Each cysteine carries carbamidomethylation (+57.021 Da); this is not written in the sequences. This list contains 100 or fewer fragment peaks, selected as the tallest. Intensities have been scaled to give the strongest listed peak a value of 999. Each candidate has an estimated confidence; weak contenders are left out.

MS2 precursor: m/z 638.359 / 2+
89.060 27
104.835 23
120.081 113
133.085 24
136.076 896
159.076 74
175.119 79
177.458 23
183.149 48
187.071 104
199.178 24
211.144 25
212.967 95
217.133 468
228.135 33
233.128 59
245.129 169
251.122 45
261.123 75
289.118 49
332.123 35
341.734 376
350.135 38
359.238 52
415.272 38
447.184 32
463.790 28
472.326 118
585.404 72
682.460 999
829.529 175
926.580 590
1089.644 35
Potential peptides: {"GEYPFPLIK[Propionyl]R": "90%"}
Modified residues: propionylation on K9
Formula: C62H94N14O15
Bond coverage: 8 of 9
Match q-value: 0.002
Species: Mus musculus
Termini: one end was not made by the enzyme
Order not shown by the fragments: G1-E2
Fragment assignments: {"175.119": "y1", "359.238": "y2", "472.326": "y3", "585.404": "y4", "682.460": "y5", "341.734": "y5²⁺", "829.529": "y6", "415.272": "y6²⁺", "926.580": "y7", "463.790": "y7²⁺", "1089.644": "y8", "187.071": "b2", "350.135": "b3", "447.184": "b4", "332.123": "b3-H2O", "159.076": "a2", "183.149": "int PL-CO", "211.144": "int PL", "217.133": "int PF-CO", "233.128": "int YP-CO", "245.129": "int PF", "261.123": "int YP", "120.081": "imm F", "136.076": "imm Y"}

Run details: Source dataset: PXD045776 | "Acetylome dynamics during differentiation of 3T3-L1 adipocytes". The sample material stems from Mus musculus. Recorded for this sample: strain: 3T3-L1; material: differentiating adipocyte cells; extract: acetyl-lysine peptide immunoaffinity enrichment. Enzymatic digestion was performed using trypsin. The measurements were made on Q Exactive HF.